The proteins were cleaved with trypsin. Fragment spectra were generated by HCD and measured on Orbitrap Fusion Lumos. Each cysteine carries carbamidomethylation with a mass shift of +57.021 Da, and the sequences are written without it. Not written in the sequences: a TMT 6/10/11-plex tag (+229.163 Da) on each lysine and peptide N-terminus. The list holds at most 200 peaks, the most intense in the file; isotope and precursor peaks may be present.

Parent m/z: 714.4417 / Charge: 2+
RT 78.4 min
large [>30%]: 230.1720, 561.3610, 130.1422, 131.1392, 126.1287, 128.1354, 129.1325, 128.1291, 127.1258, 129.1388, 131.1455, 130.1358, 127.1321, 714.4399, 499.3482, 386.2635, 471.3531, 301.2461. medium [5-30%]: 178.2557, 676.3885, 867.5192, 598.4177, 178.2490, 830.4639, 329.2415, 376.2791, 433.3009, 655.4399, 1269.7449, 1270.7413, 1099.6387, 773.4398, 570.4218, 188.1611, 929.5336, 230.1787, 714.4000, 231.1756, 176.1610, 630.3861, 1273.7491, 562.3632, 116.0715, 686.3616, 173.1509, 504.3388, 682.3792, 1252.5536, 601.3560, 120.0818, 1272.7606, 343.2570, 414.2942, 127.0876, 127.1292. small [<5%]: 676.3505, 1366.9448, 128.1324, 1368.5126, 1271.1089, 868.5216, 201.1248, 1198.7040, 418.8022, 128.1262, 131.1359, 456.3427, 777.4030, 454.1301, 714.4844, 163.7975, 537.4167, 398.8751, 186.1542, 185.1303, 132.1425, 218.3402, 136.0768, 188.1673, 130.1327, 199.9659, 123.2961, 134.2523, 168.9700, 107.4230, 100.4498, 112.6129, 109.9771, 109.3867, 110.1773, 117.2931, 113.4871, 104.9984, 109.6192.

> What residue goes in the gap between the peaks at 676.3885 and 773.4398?
Between the peaks lies a gap of 97.0513, matching proline (P), for which the residue mass is 97.0528.

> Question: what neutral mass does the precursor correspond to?
1426.869 Da. Working: subtract the proton mass 1.00728 from the m/z, then multiply by 2.

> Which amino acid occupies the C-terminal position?
Lysine, symbol K.

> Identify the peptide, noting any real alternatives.
VGLVGPN(+0.98)GAGK
Confidence: near certain

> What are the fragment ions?
mz,ion
376.2791,y1
433.3009,y2
504.3388,y3
561.3610,y4
676.3885,y5
773.4398,y6
830.4639,y7
929.5336,y8
1099.6387,y10
329.2415,b1
386.2635,b2
499.3482,b3
598.4177,b4
655.4399,b5
867.5192,b7
301.2461,a1
471.3531,a3
570.4218,a4
714.4399,prec^2
230.1720,whole tag
126.1287,reporter
127.1258,reporter
127.1292,reporter
127.1321,reporter
128.1262,reporter
128.1291,reporter
128.1324,reporter
128.1354,reporter
129.1325,reporter
129.1388,reporter
130.1327,reporter
130.1358,reporter
130.1422,reporter
131.1359,reporter
131.1392,reporter
131.1455,reporter
132.1425,reporter isotope
231.1756,whole tag isotope
562.3632,y4 isotope
868.5216,b7 isotope

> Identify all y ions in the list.
y1, y2, y3, y4, y5, y6, y7, y8 and y10.

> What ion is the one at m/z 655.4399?
m/z 655.4399 is identified as b5, representing the first 5 residues (VGLVG), charge 1+.

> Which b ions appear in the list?
b1, b2, b3, b4, b5 and b7.